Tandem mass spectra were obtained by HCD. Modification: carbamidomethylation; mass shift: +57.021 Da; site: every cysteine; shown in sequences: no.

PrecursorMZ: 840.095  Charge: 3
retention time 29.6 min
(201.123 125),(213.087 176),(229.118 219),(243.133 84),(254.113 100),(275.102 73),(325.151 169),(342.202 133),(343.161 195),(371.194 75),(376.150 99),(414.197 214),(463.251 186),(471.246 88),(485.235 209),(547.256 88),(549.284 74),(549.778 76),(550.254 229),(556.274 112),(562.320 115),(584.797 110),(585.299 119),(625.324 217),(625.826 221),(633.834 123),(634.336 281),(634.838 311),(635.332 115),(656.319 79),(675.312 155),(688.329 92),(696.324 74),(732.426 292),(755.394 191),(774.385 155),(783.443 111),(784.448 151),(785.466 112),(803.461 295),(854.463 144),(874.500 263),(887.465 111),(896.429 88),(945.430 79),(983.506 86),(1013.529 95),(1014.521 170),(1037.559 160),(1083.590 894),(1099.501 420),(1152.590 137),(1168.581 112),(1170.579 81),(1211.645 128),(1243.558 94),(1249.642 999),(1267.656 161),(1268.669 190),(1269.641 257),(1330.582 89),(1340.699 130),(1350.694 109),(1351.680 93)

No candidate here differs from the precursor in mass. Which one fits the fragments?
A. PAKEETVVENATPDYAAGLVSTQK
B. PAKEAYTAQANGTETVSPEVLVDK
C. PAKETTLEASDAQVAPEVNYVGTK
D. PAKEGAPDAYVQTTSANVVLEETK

A, namely PAKEETVVENATPDYAAGLVSTQK. b and y ion matches: 18 for A, 0 for B, 1 for C and 0 for D.

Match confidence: 99%
Ions assigned: y4 463.25; y5 562.32; y7 732.43; y8 803.46; y9 874.50; y10 1037.56; y11 1152.59; y12 1249.64; y12(2+) 625.32; y13 1350.69; b6 656.32; b7 755.39; b8 854.46; b9 983.51; b10(2+) 549.28; b11 1168.58; b11(2+) 584.80; b12 1269.64; internal VEN-H2O 325.15; internal VEN 343.16; internal PDY 376.15; internal VENA 414.20; b11(2+)+i 585.30; y12(2+)+i 625.83